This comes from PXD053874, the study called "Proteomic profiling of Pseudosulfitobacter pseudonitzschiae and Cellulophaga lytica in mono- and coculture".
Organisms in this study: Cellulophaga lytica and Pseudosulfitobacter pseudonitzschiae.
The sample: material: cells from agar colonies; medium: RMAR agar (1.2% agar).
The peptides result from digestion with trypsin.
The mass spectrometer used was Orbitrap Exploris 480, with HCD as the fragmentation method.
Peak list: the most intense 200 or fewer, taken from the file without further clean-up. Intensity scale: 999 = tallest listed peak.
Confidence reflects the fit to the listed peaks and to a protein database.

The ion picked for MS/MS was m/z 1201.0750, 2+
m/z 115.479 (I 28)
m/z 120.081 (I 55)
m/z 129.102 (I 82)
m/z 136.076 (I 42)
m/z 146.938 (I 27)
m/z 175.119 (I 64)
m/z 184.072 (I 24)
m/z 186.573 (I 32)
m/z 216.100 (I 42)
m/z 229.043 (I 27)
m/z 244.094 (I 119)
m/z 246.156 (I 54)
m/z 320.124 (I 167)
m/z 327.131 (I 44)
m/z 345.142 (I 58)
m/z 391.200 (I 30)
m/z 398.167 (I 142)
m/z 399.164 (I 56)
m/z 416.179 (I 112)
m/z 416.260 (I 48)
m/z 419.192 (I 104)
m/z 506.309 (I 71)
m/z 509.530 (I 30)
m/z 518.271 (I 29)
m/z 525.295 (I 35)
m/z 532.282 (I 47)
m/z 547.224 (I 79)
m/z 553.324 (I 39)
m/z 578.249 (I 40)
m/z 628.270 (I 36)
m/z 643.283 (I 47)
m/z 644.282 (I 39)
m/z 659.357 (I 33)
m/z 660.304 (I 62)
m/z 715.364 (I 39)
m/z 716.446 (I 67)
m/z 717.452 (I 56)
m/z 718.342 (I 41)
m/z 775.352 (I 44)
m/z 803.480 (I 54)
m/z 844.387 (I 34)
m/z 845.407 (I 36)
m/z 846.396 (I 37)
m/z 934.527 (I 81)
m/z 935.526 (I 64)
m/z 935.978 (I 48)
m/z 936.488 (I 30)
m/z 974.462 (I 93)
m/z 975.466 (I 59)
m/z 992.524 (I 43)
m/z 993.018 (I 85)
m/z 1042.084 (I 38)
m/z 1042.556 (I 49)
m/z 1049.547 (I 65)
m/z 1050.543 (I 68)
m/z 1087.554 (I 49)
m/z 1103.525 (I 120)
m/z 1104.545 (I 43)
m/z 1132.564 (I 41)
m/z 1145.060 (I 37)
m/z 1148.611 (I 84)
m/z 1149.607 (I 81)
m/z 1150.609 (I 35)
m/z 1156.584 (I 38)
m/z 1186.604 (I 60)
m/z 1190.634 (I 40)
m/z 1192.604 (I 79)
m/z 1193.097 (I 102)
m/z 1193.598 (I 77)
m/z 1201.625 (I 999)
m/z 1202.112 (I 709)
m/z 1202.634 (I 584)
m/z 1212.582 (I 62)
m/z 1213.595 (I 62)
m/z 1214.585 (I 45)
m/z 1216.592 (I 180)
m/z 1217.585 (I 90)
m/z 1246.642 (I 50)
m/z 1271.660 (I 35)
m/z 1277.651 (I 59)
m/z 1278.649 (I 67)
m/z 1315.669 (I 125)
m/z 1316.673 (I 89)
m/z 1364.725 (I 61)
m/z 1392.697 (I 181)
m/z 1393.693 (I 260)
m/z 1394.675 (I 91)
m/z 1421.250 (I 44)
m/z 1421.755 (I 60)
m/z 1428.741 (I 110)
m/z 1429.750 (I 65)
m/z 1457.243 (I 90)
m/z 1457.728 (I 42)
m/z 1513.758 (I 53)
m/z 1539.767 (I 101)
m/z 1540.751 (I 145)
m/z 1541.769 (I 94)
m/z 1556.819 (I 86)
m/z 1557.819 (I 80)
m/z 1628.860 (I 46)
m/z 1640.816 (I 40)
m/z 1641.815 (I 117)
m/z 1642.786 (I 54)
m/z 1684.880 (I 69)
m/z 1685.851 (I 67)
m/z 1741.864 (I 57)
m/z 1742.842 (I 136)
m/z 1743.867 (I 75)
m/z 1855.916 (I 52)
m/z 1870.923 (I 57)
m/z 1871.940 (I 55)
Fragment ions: 175.119 [y1]; 506.309 [y4]; 716.446 [y6]; 803.480 [y7]; 934.527 [y8]; 1049.547 [y9]; 1148.611 [y10]; 1277.651 [y11]; 1392.697 [y12]; 1539.767 [y13]; 1640.816 [y14]; 1741.864 [y15]; 244.094 [b2]; 345.142 [b3]; 416.179 [b4]; 547.224 [b5]; 660.304 [b6]; 327.131 [b3-H2O]; 398.167 [b4-H2O]; 643.283 [b6-NH3]; 844.387 [b8-H2O]; 216.100 [a2]; 120.081 [imm. F]; 644.282 [b6-NH3 isotope]; 717.452 [y6 isotope]; 935.526 [y8 isotope]; 1050.543 [y9 isotope]; 1149.607 [y10 isotope]; 1150.609 [y10 2nd isotope]; 1278.649 [y11 isotope]; 1393.693 [y12 isotope]
Putative IDs:
1) NETAMLTTFN[+0.9840]EVDMSPIFALR, probability 0.95
Modified residues: deamidation on N10 | Formula: C105H165N25O35S2 | Error: +0.5 ppm | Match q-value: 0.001 | Observed mass: 2400.135 Da | Stretches of unproven order: N1-E2, P16-I17, F18-L20